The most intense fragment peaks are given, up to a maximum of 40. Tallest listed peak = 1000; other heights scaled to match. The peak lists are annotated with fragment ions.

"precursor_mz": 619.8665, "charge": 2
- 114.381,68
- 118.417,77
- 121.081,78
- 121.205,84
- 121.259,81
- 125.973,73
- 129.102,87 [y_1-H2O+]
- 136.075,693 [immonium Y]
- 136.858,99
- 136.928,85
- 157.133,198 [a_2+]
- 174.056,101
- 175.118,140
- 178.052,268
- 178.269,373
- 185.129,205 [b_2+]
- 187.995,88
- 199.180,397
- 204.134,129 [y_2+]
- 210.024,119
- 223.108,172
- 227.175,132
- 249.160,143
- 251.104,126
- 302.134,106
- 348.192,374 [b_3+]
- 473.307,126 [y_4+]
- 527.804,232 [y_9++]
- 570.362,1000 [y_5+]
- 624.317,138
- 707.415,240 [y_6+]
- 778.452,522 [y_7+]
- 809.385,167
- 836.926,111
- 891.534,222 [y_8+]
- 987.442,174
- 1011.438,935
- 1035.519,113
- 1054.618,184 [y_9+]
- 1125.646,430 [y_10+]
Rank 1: LAYIAHPK[+27.9949]LGK, high
Molecular formula: C59H95N15O14 | Calculated mass: 1237.7183 Da | Error: +0.1 ppm | Bond coverage: 8 of 10 | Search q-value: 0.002 | Precursor neutral mass: 1237.718 Da | Order not fixed by the main ion series: K8-L9, G10-K11

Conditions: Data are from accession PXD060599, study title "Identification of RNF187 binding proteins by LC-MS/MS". Sample source (organism): Homo sapiens. Recorded for this sample: strain: human spermatogonial stem cell line; material: cell lysate immunoprecipitate; treatment: GFP control (anti-Flag IP); genotype: GFP control plasmid; medium: DMEM/F-12 with 10% FBS; extract: anti-Flag immunoprecipitation, in-gel tryptic digest. Enzymatic digestion was performed using trypsin. The instrument was Orbitrap Fusion Lumos. Fragment peaks have been charge-reduced to 1+ wherever their charge could be determined.